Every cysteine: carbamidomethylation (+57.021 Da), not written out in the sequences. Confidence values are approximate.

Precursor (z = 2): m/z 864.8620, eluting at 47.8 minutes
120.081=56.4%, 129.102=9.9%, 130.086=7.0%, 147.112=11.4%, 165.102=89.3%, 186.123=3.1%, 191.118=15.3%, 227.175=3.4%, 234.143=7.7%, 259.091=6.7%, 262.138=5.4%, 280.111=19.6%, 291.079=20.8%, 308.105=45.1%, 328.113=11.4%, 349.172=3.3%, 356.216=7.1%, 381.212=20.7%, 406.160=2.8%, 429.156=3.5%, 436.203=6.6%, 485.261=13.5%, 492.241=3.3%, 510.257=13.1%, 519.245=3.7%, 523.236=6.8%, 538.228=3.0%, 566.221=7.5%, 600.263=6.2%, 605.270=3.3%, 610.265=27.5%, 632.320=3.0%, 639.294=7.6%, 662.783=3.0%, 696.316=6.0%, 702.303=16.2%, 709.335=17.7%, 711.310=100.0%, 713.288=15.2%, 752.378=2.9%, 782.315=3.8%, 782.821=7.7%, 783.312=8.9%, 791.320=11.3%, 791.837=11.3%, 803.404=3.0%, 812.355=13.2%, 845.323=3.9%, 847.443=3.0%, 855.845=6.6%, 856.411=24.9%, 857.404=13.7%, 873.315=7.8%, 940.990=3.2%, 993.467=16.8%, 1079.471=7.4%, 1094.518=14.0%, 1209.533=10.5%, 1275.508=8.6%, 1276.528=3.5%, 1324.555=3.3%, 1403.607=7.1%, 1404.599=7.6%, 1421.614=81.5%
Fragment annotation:
y1 +K	147.112
y2 +D	262.138
y3 +S	349.172
y4 +S	436.203
y5 +S	523.236
y6 +S	610.265
y7 +V	709.335
y8 +F	856.411
y9 +H	993.467
y10 +T	1094.518
y11 +D	1209.533
y11++	605.270
y12 +D	1324.555
y12++	662.783
y13 +P	1421.614
y13++	711.310
y14++ +C	791.320
b2 +FC	308.105
b7	873.315
y1-H2O	129.102
y1-NH3	130.086
y13-H2O	1403.607
y13-NH3	1404.599
y13-H2O++	702.303
y14-H2O++	782.315
y14-NH3++	782.821
b11-H2O	1275.508
a2	280.111
a7	845.323
precursor-H2O++	855.845
int(PDD)	328.113
int(PDDTH)	566.221
int(PDDTHF)	713.288
immonium F	120.081
Likeliest peptide: FCPDDTHFVSSSSDK
Reliability: very strong
Theoretical neutral mass: 1727.7097 Da
Explained intensity: 66%
Cleavages seen: 14 of 14
Protein: Superkiller complex protein 8 (SKIC8, Q9GZS3)
Residues: 240-254
Measured neutral mass: 1727.709 Da
Order not fixed by the main ion series: none

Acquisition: The sample was sourced from Homo sapiens. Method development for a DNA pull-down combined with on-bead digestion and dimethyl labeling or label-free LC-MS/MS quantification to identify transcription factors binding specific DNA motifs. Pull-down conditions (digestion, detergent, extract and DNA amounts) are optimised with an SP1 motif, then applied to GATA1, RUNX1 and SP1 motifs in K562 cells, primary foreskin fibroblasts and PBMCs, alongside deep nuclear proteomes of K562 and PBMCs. Experimental condition: strain: K562; treatment: none (nuclear proteome); extract: nuclear extract, FASP digest; method: label-free, SAX fractionation; fraction: SAX pH 6. Fragmentation by HCD.